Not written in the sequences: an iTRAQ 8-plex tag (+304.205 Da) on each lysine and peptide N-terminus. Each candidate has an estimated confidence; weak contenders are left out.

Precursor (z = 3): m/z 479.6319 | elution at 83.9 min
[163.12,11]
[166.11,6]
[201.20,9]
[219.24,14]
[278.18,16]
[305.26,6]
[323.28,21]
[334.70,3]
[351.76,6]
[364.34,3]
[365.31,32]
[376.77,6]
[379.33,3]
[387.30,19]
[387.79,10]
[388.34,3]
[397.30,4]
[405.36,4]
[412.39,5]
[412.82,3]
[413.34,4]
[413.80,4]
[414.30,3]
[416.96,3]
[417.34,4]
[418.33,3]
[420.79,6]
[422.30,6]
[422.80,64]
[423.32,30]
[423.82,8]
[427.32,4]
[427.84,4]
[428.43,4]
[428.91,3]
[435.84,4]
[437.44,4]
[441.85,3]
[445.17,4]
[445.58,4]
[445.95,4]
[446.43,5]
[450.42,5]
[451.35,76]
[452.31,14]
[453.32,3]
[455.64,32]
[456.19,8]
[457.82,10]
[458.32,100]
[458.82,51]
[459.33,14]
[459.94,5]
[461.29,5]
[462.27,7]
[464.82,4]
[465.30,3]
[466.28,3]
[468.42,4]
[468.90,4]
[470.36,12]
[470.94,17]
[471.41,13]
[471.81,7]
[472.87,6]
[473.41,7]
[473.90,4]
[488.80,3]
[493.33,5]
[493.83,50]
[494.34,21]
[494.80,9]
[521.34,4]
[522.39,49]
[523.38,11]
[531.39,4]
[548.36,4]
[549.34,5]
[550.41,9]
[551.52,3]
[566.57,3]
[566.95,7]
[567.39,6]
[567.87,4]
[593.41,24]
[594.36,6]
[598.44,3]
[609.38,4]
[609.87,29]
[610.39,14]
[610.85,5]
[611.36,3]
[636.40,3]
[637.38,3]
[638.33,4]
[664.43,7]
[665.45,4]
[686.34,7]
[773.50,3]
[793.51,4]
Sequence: AAIAAAAAAK
How sure: 90%
Competing matches: none found
Monoisotopic mass: 1435.8972 Da
Intensity explained: 39%
Bond coverage: 4 of 9
Observed mass: 1435.874 Da
Stretches of unproven order: A1-A6
Peak labels: b6++ at 387.30 | b7++ at 422.80 | y1 at 451.35 | y1 13C at 452.31 | b8++ at 458.32 | b9++ at 493.83 | y2 at 522.39 | y2 13C at 523.38 | y3 at 593.41 | y3 13C at 594.36 | y4 at 664.43 | y4 13C at 665.45 | b6 at 773.50

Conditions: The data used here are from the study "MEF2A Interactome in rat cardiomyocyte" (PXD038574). Taxonomy: Rattus norvegicus. The sample: strain: Sprague Dawley; material: primary neonatal cardiomyocytes; treatment: anti-Flag immunoprecipitation; medium: DMEM/F12 with 10% fetal bovine serum; mixed conditions: 3 Flag-MEF2A transfected and 3 non-transfected control IPs. Proteins were proteolysed with trypsin. Instrument: Orbitrap Fusion (fragmentation by CID). Expect fragment mass errors of up to 0.5 m/z.